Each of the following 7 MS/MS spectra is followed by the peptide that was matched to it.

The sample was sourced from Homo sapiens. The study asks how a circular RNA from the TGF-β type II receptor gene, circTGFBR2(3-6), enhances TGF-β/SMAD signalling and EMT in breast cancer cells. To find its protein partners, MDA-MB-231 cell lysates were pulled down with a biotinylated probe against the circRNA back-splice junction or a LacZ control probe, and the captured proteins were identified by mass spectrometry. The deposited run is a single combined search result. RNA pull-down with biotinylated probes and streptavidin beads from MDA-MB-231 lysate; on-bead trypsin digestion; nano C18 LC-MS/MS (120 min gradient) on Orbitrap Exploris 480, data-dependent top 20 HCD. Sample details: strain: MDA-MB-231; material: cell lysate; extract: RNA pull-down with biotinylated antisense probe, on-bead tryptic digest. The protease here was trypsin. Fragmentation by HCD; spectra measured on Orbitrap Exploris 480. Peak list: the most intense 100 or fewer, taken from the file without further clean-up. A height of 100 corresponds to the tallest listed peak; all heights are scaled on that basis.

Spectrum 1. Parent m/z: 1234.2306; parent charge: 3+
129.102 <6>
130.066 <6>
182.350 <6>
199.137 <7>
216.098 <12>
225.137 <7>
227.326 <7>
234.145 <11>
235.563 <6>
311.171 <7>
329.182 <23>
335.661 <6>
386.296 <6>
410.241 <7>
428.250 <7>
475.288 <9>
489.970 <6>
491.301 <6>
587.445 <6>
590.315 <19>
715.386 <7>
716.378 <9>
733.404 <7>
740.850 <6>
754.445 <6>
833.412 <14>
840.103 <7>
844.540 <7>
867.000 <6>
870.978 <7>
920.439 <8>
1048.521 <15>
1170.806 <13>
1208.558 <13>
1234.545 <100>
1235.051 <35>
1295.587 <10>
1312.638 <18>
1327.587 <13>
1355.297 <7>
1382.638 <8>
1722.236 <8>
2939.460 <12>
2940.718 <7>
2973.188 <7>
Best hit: QSLVPAHPM[+15.9949]APPSPSTTSSNNNSSSSSNSGWDQLSK
How sure: highly likely
Close rivals: -
Formula: C152H238N46O60S
Labelled peaks: y2+ +SK (234.145); y4+ +QL (475.288); y5+ +D (590.315); y7+ +GW (833.412); y8+ +S (920.439); y11+ +SSN (1208.558); y12+ +S (1295.587); b2+ +QS (216.098); b3+ +L (329.182); b4+ +V (428.250); b7+ +PAH (733.404); b10+ +PM[+15.9949]A (1048.521); y1-H2O+ (129.102); b3-H2O+ (311.171); b4-H2O+ (410.241); b7-H2O+ (715.386); b7-NH3+ (716.378); b13-NH3+ (1312.638)

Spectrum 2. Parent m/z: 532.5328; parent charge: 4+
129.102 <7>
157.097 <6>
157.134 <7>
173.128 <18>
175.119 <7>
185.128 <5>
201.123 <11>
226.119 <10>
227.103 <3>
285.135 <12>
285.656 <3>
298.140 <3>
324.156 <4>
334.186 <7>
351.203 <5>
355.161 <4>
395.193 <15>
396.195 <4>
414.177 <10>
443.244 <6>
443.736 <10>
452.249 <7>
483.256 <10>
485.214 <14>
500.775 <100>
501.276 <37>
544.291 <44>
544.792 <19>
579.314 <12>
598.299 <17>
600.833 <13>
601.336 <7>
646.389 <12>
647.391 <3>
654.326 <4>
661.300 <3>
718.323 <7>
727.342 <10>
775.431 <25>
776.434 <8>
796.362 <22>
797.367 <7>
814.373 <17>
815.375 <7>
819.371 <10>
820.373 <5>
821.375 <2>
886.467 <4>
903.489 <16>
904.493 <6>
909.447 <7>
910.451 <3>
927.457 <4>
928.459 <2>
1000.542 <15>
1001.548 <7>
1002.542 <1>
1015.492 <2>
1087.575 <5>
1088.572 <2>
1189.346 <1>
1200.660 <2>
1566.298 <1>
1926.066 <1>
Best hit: FHEALESILSPQETLKER
How sure: almost certain
Close rivals: -
Formula: C94H151N25O31
Labelled peaks: y1+ +R (175.119); y5+ (646.389); y6+ +E (775.431); y7+ +Q (903.489); y7++ (452.249); y8+ +P (1000.542); y8++ (500.775); y8+++ (334.186); y9+ +S (1087.575); y9++ (544.291); y10+ +L (1200.660); y10++ (600.833); b2+ +FH (285.135); b3+ +E (414.177); b4+ +A (485.214); b5+ +L (598.299); b6+ +E (727.342); b7+ +S (814.373); b8+ +I (927.457); y7-NH3+ (886.467); y7-H2O++ (443.244); y7-NH3++ (443.736); b7-H2O+ (796.362); b8-H2O+ (909.447); internal AL-CO (157.134); internal SI-CO (173.128); internal AL (185.128); internal SI (201.123); internal PQ (226.119); internal PQE (355.161); y8++ isotope (501.276); y9++ isotope (544.792); y10++ isotope (601.336); y5+ isotope (647.391); y6+ isotope (776.434); b7-H2O+ isotope (797.367); b7+ isotope (815.375); y7+ isotope (904.493); b8-H2O+ isotope (910.451); b8+ isotope (928.459); y8+ isotope (1001.548); y9+ isotope (1088.572)

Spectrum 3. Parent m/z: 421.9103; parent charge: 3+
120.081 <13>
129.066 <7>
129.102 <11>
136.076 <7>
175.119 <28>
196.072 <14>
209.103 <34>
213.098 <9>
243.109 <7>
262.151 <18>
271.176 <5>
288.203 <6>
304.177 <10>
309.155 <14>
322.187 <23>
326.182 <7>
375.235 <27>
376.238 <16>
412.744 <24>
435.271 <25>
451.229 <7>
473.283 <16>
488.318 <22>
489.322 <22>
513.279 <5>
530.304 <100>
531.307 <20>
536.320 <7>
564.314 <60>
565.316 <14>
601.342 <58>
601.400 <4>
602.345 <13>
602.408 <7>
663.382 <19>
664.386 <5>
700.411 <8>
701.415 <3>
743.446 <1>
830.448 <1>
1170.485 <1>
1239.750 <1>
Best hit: HAILEVAGGQLR
How sure: almost certain
Close rivals: -
Formula: C55H94N18O16
Labelled peaks: y1+ +R (175.119); y2+ +L (288.203); y4+ +GQ (473.283); y5+ +G (530.304); y6+ +A (601.342); y7+ +V (700.411); b2+ +HA (209.103); b3+ +I (322.187); b4+ +L (435.271); b5+ +E (564.314); b6+ +V (663.382); y2-NH3+ (271.176); y5-NH3+ (513.279); b3-H2O+ (304.177); b9-H2O+ (830.448); a5+ (536.320); internal AG (129.066); internal GGQ (243.109); y5+ isotope (531.307); b5+ isotope (565.316); y6+ isotope (602.345); b6+ isotope (664.386); y7+ isotope (701.415)

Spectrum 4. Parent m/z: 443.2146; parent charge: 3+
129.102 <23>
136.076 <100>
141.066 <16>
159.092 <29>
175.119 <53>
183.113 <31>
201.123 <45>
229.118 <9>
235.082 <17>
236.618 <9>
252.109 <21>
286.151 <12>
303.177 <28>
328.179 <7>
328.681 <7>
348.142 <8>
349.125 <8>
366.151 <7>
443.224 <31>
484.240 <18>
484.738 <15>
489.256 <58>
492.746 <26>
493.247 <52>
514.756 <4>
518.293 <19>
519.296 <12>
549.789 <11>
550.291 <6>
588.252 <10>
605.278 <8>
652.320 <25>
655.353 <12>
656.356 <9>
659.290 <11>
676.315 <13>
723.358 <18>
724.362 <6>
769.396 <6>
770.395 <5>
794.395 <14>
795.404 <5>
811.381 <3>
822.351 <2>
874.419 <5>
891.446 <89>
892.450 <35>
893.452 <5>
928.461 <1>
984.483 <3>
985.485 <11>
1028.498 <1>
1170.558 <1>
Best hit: ANNHPAAYWQR
How sure: almost certain
Close rivals: -
Formula: C59H82N20O16
Labelled peaks: y1+ +R (175.119); y2+ +Q (303.177); y3+ +W (489.256); y4+ +Y (652.320); y5+ +A (723.358); y6+ +A (794.395); y7+ +P (891.446); y8+ +H (1028.498); y8++ (514.756); b6+ (605.278); b7+ +A (676.315); y2-NH3+ (286.151); y3-NH3++ (236.618); y7-NH3+ (874.419); b6-NH3+ (588.252); b7-NH3+ (659.290); b8-NH3+ (822.351); internal NH (252.109); internal NNH (366.151); imm. Y (136.076); imm. W (159.092); y5+ isotope (724.362); y6+ isotope (795.404); y7+ isotope (892.450); y7+ 2nd isotope (893.452)

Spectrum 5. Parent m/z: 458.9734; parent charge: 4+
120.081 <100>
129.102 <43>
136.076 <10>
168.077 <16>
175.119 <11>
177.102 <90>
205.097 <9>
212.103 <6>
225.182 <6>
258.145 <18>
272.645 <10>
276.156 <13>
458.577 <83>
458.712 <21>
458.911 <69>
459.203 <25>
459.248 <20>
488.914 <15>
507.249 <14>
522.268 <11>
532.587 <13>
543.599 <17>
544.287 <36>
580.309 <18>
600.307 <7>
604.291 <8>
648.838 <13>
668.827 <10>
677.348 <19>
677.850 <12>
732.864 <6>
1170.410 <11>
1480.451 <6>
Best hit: GFM[+15.9949]QGHVNRQEKEEK
How sure: highly likely
Close rivals: -
Formula: C76H121N25O26S
Labelled peaks: y2+ +EK (276.156); y9++ (580.309); y10++ +H (648.838); y11++ +G (677.348); y13+++ +M[+15.9949]Q (543.599); b2+ +GF (205.097); y1-H2O+ (129.102); y2-H2O+ (258.145); y12-NH3++ (732.864); a2+ (177.102); imm. F (120.081); y11++ isotope (677.850)

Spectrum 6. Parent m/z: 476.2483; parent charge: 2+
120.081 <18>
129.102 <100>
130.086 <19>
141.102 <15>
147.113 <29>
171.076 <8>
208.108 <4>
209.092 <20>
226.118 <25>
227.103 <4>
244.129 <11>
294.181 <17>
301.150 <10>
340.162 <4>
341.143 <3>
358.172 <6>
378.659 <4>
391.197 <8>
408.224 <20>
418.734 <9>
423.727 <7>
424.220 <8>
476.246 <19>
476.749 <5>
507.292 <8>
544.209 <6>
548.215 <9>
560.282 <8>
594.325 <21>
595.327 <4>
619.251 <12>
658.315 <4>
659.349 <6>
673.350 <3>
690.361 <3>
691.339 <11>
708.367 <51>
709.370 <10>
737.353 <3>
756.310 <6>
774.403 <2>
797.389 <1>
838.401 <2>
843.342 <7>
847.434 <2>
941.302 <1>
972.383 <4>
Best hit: DKNSVNFK
How sure: almost certain
Close rivals: -
Formula: C41H66N12O14
Labelled peaks: y1+ +K (147.113); y2+ +F (294.181); y3+ +N (408.224); y4+ +V (507.292); y5+ +S (594.325); y6+ +N (708.367); y7++ +K (418.734); b2+ +DK (244.129); b3+ +N (358.172); b6+ +SVN (658.315); y1-H2O+ (129.102); y1-NH3+ (130.086); y3-NH3+ (391.197); y6-H2O+ (690.361); y6-NH3+ (691.339); b2-H2O+ (226.118); b2-NH3+ (227.103); b3-H2O+ (340.162); b3-NH3+ (341.143); p++ (476.246); internal NSV (301.150); imm. F (120.081); p++ isotope (476.749); y5+ isotope (595.327); y6+ isotope (709.370)

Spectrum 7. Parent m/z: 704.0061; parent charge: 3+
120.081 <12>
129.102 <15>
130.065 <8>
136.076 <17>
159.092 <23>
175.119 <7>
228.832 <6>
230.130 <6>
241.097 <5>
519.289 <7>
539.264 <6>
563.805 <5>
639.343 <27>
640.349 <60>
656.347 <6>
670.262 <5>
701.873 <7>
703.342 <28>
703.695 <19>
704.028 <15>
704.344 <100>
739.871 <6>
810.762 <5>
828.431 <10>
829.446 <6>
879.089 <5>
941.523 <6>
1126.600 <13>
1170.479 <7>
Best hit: WASDTM[+15.9949]YLGQLTAHSSVAR
How sure: highly likely
Close rivals: -
Formula: C91H140N26O30S
Labelled peaks: y1+ +R (175.119); y5+ (519.289); y6+ +H (656.347); y8+ +TA (828.431); y9+ +L (941.523); y11+ +GQ (1126.600); y11++ (563.805); y13++ +YL (701.873); a2+ (230.130); imm. Y (136.076); imm. W (159.092)